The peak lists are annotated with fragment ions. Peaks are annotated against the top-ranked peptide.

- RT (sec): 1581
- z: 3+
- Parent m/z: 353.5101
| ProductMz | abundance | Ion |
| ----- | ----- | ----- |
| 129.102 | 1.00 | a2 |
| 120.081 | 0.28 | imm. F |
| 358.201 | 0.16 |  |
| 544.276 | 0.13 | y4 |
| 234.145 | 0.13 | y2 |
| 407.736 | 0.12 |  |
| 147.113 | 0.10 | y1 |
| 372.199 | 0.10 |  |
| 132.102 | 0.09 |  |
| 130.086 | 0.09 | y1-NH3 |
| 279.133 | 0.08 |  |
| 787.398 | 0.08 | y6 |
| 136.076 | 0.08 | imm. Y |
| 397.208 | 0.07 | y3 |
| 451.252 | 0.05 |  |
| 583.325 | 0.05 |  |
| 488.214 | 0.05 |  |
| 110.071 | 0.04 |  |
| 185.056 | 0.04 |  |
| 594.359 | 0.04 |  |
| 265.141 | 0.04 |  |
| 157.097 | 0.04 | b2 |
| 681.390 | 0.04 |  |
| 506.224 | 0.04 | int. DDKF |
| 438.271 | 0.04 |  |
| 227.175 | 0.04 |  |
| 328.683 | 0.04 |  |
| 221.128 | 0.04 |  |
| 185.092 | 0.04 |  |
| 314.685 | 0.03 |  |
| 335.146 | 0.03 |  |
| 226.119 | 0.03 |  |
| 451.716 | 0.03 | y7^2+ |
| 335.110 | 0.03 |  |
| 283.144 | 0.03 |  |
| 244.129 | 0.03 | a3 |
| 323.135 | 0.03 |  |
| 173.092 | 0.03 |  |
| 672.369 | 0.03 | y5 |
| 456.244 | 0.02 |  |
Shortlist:
- GVDDKFYSK (confidence 0.99)
Calculated monoisotopic mass: 1057.5080 Da | Error: +0.4 ppm | Share of listed intensity explained: 61% | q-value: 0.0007 | Protein: Tubulin-folding cofactor B (TBCB, Q99426) | Residues: 58-66 | Organism: Homo sapiens | Measured neutral mass: 1057.508 Da

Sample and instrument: Derived from Homo sapiens. Experimental condition: material: lung tumor tissue; clinical group: non-small cell lung carcinoma; extract: MHC class I immunoprecipitation (W6/32), eluted peptides. Protease: none. Mass spectrometer: orbitrap.